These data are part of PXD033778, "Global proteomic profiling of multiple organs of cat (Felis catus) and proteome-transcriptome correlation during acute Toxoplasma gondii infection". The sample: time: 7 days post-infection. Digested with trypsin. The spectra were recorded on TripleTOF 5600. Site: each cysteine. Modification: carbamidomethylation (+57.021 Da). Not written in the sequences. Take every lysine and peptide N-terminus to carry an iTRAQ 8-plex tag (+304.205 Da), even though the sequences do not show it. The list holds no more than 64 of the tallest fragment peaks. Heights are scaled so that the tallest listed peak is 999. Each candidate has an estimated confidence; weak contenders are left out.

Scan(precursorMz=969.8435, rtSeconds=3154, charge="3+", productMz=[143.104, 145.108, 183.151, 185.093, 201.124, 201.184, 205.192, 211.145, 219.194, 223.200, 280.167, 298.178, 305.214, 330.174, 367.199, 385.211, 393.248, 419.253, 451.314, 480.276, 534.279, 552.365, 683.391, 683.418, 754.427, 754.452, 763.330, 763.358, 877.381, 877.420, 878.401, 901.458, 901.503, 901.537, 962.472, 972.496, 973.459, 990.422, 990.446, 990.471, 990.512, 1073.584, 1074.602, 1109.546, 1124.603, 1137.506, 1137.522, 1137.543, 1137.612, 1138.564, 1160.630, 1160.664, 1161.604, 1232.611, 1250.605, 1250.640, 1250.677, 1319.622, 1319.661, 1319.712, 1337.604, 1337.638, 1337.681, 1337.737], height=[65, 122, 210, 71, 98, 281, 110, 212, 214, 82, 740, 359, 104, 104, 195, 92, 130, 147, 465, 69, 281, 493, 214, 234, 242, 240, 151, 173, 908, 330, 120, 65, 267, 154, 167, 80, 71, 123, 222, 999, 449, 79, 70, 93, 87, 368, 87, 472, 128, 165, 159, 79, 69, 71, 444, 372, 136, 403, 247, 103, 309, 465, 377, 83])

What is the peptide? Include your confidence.
NDNDNIFLSPLSISTAFAMTK
Confidence in the match: 99%

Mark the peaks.
b(6) at 990.471, b(5) at 877.381, y(2) at 552.365, b(7) at 1137.543, y(1) at 451.314, b(9) at 1337.681, b(8) at 1250.640, b(2) at 534.279, y(5) at 901.503, b(9)-H2O at 1319.661, y(4) at 754.452, y(3) at 683.418, internal PL at 211.145, b(4) at 763.358, y(8) at 1160.630, b(1) at 419.253, cleaved tag at 305.214, internal LS at 201.124, a(7) at 1109.546, y(7) at 1073.584, b(6)-NH3 at 973.459, internal SP at 185.093, b(8)-H2O at 1232.611

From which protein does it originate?
Serpin family C member 1 (SERPINC1, A0ABI7WBG2), residues 148 to 168.

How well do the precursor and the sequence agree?
The m/z calculates to 969.8509, so the error is -7.6 ppm.

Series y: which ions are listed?
y1, y2, y3, y4, y5, y7 and y8.